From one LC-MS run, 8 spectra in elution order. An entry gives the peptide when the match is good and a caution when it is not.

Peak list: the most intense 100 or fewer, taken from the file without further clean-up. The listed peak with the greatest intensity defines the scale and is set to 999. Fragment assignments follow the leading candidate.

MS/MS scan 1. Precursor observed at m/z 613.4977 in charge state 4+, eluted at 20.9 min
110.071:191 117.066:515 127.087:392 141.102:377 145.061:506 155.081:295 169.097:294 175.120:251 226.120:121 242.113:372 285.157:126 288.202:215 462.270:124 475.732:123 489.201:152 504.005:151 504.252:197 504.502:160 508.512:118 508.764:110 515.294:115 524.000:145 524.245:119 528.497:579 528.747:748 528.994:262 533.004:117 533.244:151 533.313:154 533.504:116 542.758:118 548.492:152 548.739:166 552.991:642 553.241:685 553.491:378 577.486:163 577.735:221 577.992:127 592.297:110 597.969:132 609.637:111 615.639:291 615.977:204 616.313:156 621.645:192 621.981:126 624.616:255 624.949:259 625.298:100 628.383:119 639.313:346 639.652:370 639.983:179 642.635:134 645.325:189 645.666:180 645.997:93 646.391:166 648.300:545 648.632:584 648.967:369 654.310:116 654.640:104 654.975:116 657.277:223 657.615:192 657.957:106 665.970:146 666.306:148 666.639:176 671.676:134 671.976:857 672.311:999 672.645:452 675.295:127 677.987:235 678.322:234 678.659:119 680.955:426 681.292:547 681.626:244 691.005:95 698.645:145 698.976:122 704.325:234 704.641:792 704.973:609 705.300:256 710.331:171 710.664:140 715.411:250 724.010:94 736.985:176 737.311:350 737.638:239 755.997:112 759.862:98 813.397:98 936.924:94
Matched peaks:
mz,ion
117.066,a2+
145.061,b2+
242.113,b3+
737.311,y18+++
175.120,y1+
715.411,y7-H3PO4+
577.735,y19++++ isotope
288.202,y2+
110.071,imm(H)
646.391,y6+
577.486,y19++++
533.313,y5+
462.270,y4+
475.732,y8++
628.383,y6-H2O+
515.294,y5-H2O+
813.397,y7+
Candidate sequences:
#1 SGPAAS[Phospho]EHS[Phospho]HRSHHS[Phospho]LASSLR - 40%
#2 SGPAASEHS[Phospho]HRS[Phospho]HHS[Phospho]LASSLR - 30%
#3 SGPAAS[Phospho]EHSHRS[Phospho]HHS[Phospho]LASSLR - 25%
Protein's organism: Homo sapiens | Precursor neutral mass: 2449.962 Da

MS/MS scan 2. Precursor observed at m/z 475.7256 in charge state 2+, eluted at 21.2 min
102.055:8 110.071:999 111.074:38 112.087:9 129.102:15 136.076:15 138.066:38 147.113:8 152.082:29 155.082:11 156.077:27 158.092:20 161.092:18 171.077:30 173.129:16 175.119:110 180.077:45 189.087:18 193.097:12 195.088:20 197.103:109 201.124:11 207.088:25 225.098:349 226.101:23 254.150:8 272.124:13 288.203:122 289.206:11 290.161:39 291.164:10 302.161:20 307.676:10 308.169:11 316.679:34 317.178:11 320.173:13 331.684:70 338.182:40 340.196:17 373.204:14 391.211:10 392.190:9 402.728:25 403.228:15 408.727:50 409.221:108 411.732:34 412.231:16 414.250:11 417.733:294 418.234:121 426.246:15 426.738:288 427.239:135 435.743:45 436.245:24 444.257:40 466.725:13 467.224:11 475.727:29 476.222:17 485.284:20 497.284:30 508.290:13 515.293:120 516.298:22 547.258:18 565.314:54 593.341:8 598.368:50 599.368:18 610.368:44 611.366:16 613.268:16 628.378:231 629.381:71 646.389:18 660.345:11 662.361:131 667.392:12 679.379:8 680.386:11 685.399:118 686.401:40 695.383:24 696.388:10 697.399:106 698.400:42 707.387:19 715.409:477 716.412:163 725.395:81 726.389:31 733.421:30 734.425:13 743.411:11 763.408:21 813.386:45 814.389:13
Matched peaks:
mz,ion
110.071,imm(H)
715.409,y7-H3PO4+
225.098,b2+
426.738,precursor-H3PO4++
628.378,y6-H3PO4+
716.412,y7-H3PO4+ isotope
427.239,precursor-H3PO4++ isotope
288.203,y2+
515.293,y5-H3PO4+
175.119,y1+
197.103,a2+
409.221,b4+
629.381,y6-H3PO4+ isotope
813.386,y7+
338.182,b3+
444.257,y4-H3PO4+
111.074,imm(H) isotope
475.727,precursor++
207.088,b2-H2O+
226.101,b2+ isotope
516.298,y5-H3PO4+ isotope
158.092,y1-NH3+
173.129,SL-CO internal
613.268,y5+
320.173,b3-H2O+
814.389,y7+ isotope
466.725,precursor-H2O++
201.124,SL internal
289.206,y2+ isotope
467.224,precursor-H2O++ isotope
391.211,b4-H2O+
112.087,imm(R-NH3)
Candidate sequences:
#1 HSLASS[Phospho]LR - 60%
#2 HSLAS[Phospho]SLR - 40%
Protein's organism: Homo sapiens | Precursor neutral mass: 949.437 Da

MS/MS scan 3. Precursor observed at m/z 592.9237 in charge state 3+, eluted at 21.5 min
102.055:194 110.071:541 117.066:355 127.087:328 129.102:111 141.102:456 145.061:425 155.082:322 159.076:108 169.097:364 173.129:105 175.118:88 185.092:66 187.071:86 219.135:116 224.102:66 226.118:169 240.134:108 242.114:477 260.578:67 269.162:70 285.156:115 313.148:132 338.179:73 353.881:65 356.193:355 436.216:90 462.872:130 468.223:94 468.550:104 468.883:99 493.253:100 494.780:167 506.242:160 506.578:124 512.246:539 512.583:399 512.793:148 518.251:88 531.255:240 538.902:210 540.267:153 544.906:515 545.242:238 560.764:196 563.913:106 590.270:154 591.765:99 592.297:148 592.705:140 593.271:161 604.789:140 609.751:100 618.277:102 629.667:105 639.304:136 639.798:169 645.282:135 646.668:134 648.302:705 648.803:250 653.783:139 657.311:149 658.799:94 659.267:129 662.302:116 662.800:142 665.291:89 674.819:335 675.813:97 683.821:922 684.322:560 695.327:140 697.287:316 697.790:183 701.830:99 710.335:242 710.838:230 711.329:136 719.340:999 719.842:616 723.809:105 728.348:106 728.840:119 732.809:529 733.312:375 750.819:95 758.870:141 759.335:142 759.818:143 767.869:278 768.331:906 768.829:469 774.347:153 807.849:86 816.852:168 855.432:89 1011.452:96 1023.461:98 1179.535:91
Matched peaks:
mz,ion
719.340,y13-H3PO4++
683.821,y12-H3PO4++
768.331,y13++
648.302,y11-H3PO4++
719.842,y13-H3PO4++ isotope
684.322,y12-H3PO4++ isotope
110.071,imm(H)
732.809,y12++
544.906,y14+++
242.114,b3+
768.829,y13++ isotope
141.102,PA-CO internal
145.061,b2+
733.312,y12++ isotope
169.097,PA internal
117.066,a2+
356.193,y3+
127.087,GP-CO internal
155.082,GP internal
697.287,y11++
767.869,y14-H3PO4++
648.803,y11-H3PO4++ isotope
545.242,y14+++ isotope
102.055,imm(E)
697.790,y11++ isotope
226.118,GPA internal
816.852,y14++
593.271,PAASEH internal
540.267,y9-H3PO4++
774.347,b15-H3PO4++
759.818,y13-NH3++
759.335,y13-H2O++
662.800,b13-H3PO4++ isotope
604.789,y10-H3PO4++
653.783,y10++
313.148,b4+
219.135,y2+
662.302,b13-H3PO4++
285.156,a4+
159.076,AS internal
240.134,PAA internal
563.913,y15+++
723.809,y12-H2O++
493.253,y4+
855.432,y7-H2O+
807.849,y14-H2O++
338.179,y3-H2O+
224.102,b3-H2O+
Candidate sequences:
#1 SGPAASEHS[Phospho]HRSHHSL - 55%
#2 SGPAASEHSHRS[Phospho]HHSL - 45%
Protein's organism: Homo sapiens | Precursor neutral mass: 1775.749 Da

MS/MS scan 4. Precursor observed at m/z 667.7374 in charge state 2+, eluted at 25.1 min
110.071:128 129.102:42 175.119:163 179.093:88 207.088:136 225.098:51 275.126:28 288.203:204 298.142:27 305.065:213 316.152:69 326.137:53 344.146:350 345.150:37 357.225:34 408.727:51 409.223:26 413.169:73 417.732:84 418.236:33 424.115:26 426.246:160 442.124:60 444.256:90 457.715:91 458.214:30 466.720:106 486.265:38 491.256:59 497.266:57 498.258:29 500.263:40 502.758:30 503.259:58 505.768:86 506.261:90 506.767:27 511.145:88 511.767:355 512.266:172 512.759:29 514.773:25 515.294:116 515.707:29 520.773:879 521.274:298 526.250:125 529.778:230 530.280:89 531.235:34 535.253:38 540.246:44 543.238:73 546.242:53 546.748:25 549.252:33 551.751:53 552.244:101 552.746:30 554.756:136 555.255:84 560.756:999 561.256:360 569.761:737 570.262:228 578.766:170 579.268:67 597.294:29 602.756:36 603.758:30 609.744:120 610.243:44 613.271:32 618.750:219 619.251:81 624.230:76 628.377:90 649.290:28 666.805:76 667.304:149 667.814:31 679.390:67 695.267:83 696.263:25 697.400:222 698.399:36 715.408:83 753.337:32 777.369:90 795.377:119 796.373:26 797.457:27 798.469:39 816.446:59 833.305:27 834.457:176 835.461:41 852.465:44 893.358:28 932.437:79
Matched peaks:
mz,ion
344.146,b3-H3PO4+
618.750,precursor-H3PO4++
305.065,b2+
288.203,y2+
175.119,y1+
207.088,b2-H3PO4+
110.071,imm(H)
795.377,y7-H3PO4+
515.294,y5-H3PO4+
466.720,y8-H3PO4++
628.377,y6-H3PO4+
444.256,y4-H3PO4+
511.145,b4-H3PO4+
695.267,b6-H3PO4+
619.251,precursor-H3PO4++ isotope
932.437,y8-H3PO4+
624.230,b5-H3PO4+
442.124,b3+
535.253,y9-H3PO4++
345.150,b3-H3PO4+ isotope
357.225,y3-H3PO4+
613.271,y5+
515.707,y8++
893.358,y7+
796.373,y7-H3PO4+ isotope
424.115,b3-H2O+
Candidate sequences:
#1 S[Phospho]HHS[Phospho]LASS[Phospho]LR - 90%
#2 S[Phospho]HHS[Phospho]LAS[Phospho]SLR - 10%
Monoisotopic mass: 1333.4618 Da | Precursor mass error: -1.2 ppm | Protein's organism: Homo sapiens | Precursor neutral mass: 1333.460 Da

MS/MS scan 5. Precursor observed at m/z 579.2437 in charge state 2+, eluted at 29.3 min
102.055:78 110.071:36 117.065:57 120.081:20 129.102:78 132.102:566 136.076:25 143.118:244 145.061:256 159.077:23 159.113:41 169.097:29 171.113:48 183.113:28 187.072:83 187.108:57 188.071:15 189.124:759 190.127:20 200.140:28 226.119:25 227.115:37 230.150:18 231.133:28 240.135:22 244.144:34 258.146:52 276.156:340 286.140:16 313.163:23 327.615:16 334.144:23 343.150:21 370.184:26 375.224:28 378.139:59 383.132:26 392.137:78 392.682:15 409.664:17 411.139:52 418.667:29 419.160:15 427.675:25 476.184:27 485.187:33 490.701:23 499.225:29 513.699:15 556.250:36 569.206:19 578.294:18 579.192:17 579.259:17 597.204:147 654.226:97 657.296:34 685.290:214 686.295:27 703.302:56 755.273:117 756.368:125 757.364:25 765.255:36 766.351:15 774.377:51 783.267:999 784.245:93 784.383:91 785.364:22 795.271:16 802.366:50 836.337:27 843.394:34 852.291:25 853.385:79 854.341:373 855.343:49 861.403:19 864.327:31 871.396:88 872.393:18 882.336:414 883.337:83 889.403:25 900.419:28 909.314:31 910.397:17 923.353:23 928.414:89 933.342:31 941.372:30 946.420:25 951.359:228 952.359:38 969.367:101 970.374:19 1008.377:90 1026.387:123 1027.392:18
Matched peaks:
mz,ion
783.267,b7+
189.124,y2+
132.102,y1+
882.336,b8+
854.341,a8+
276.156,y3+
145.061,SG internal
951.359,b9-H2O+
685.290,b7-H3PO4+
597.204,b5+
1026.387,b10+
755.273,a7+
969.367,b9+
654.226,b6+
1008.377,b10-H2O+
928.414,b10-H3PO4+
871.396,b9-H3PO4+
187.072,GE internal
883.337,b8+ isotope
102.055,imm(E)
392.137,b7++
117.065,SG-CO internal
187.108,VS internal
258.146,y3-H2O+
411.139,b3+
855.343,a8+ isotope
171.113,y2-H2O+
159.113,VS-CO internal
952.359,b9-H2O+ isotope
227.115,b2-NH3+
765.255,b7-H2O+
556.250,b6-H3PO4+
244.144,b2+
485.187,b9++
864.327,b8-H2O+
941.372,a9+
499.225,b5-H3PO4+
169.097,VS-H2O internal
375.224,y4+
686.295,b7-H3PO4+ isotope
476.184,b9-H2O++
370.184,b4-H3PO4+
383.132,b7-H2O++
313.163,b3-H3PO4+
159.077,GE-CO internal
343.150,b7-H3PO4++
190.127,y2+ isotope
970.374,b9+ isotope
569.206,a5+
872.393,b9-H3PO4+ isotope
1027.392,b10+ isotope
327.615,b6++
286.140,GEV internal
513.699,b10++
392.682,b8-H3PO4++
Candidate sequences:
#1 SRS[Phospho]GEGEVSGL - 98%
Monoisotopic mass: 1156.4761 Da | Precursor mass error: -2.8 ppm | Protein's organism: Homo sapiens | Precursor neutral mass: 1156.473 Da

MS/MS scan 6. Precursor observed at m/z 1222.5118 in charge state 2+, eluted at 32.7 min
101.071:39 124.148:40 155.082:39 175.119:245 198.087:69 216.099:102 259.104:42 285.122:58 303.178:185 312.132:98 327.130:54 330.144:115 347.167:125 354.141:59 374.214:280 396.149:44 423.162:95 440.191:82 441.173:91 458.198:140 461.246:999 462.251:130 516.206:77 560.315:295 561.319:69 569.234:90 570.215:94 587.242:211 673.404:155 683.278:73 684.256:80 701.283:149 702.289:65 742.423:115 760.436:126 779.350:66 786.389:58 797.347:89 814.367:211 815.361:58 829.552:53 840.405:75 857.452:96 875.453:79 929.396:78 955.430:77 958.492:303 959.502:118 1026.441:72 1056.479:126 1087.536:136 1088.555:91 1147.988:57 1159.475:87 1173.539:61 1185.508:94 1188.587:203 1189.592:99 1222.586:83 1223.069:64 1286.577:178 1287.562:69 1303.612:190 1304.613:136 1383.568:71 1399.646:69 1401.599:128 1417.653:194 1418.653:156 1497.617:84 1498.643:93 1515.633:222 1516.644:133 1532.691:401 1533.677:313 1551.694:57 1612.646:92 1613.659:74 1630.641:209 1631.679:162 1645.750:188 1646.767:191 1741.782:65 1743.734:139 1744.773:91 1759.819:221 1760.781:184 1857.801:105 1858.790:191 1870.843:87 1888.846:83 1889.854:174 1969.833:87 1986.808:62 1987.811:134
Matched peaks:
mz,ion
461.246,y4+
1532.691,y14-H3PO4+
958.492,y9-H3PO4+
560.315,y5+
374.214,y3+
175.119,y1+
1515.633,y13+
1759.819,y16-H3PO4+
587.242,b7+
814.367,b9+
1630.641,y14+
1188.587,y11-H3PO4+
1417.653,y13-H3PO4+
1646.767,y15-H3PO4+ isotope
1858.790,y16+ isotope
1303.612,y12-H3PO4+
1645.750,y15-H3PO4+
303.178,y2+
1286.577,y11+
1889.854,y17-H3PO4+ isotope
1418.653,y13-H3PO4+ isotope
673.404,y6+
701.283,b8+
458.198,b6+
1743.734,y15+
1087.536,y10-H3PO4+
1304.613,y12-H3PO4+ isotope
1987.811,y17+ isotope
1516.644,y13+ isotope
462.251,y4+ isotope
1401.599,y12+
1056.479,y9+
959.502,y9-H3PO4+ isotope
330.144,b5+
742.423,y7-H3PO4+
1857.801,y16+
216.099,SQ internal
1189.592,y11-H3PO4+ isotope
312.132,b5-H2O+
857.452,y8-H3PO4+
1185.508,y10+
570.215,b7-NH3+
1612.646,y14-H2O+
441.173,b6-NH3+
569.234,b7-H2O+
797.347,b9-NH3+
1969.833,y17-NH3+
1497.617,y13-H2O+
1888.846,y17-H3PO4+
440.191,b6-H2O+
684.256,b8-NH3+
929.396,b10+
955.430,y8+
840.405,y7+
1613.659,y14-H2O+ isotope
683.278,b8-H2O+
1383.568,y12-H2O+
561.319,y5+ isotope
198.087,SQ-H2O internal
702.289,b8+ isotope
1986.808,y17+
1173.539,precursor-H3PO4++
259.104,GGGS internal
101.071,a2+
Candidate sequences:
#1 AGGGSQENLDNDTETDS[Phospho]LVSAQR - 95%
#2 AGGGSQENLDNDTET[Phospho]DSLVSAQR - 5%
Monoisotopic mass: 2443.0136 Da | Precursor mass error: -1.9 ppm | Protein's organism: Homo sapiens | Precursor neutral mass: 2443.009 Da

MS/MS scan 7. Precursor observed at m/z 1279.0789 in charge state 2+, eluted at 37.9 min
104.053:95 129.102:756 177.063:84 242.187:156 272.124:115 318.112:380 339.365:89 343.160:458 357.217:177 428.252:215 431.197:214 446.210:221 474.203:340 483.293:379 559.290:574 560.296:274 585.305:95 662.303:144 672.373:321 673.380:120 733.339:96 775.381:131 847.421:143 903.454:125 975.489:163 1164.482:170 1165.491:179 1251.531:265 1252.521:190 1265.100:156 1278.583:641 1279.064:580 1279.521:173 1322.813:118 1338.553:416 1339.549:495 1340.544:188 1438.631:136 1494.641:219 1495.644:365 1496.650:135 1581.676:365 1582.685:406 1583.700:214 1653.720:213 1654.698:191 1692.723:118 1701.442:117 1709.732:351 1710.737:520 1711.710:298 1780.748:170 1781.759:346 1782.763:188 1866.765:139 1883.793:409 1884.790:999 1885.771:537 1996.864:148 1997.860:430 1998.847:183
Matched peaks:
mz,ion
1884.790,b20+
129.102,y1-H2O+
559.290,b5+
318.112,DAM internal
1781.759,b19-NH3+ isotope
672.373,b6+
1711.710,y19+
560.296,b5+ isotope
428.252,b4+
431.197,DAMI internal
1654.698,y18+
1782.763,b19-NH3+ 2nd isotope
357.217,b3+
1780.748,b19-NH3+
242.187,b2+
1866.765,b20-H2O+
775.381,b7+
903.454,b9+
673.380,b6+ isotope
104.053,imm(M)
Candidate sequences:
#1 IKDAMICAGASGVSSCMGDSGGPLVCK - 90%
Monoisotopic mass: 2556.1515 Da | Precursor mass error: -3.2 ppm | Protein's organism: Bos taurus | Precursor neutral mass: 2556.143 Da

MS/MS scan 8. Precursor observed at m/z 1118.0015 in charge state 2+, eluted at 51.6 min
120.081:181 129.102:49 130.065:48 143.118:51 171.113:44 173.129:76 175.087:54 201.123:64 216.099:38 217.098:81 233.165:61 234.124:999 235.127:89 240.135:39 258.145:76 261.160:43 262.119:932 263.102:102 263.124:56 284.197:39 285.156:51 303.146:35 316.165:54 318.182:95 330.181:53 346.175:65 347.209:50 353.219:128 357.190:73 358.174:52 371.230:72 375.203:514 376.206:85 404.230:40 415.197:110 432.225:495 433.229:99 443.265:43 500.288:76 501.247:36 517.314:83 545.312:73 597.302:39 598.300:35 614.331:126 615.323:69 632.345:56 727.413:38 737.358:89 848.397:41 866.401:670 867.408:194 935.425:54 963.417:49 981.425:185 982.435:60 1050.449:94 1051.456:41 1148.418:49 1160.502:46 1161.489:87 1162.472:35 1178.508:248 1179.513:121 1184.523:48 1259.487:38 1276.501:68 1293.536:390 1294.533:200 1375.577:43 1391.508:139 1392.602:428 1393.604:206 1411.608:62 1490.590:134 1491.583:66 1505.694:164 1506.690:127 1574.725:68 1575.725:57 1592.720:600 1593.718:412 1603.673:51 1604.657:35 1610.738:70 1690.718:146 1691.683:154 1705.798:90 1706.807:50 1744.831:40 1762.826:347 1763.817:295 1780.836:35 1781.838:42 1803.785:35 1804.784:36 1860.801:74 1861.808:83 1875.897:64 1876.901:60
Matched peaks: no ion series assigned
Candidate sequences: none found
Precursor neutral mass: 2233.988 Da

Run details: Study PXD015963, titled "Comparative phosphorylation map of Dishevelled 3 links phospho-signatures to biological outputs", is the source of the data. In terms of species, the sample is from Homo sapiens. Experimental condition: strain: HEK293T; material: cells, anti-FLAG immunoprecipitate (DVL3 gel band); genotype: FLAG-DVL3 overexpression; treatment: CK1ε co-expression; extract: TiO2 phosphopeptide enrichment. The protein sample was treated with trypsin for digestion. Spectra were acquired by HCD fragmentation; the instrument was LTQ Orbitrap Elite.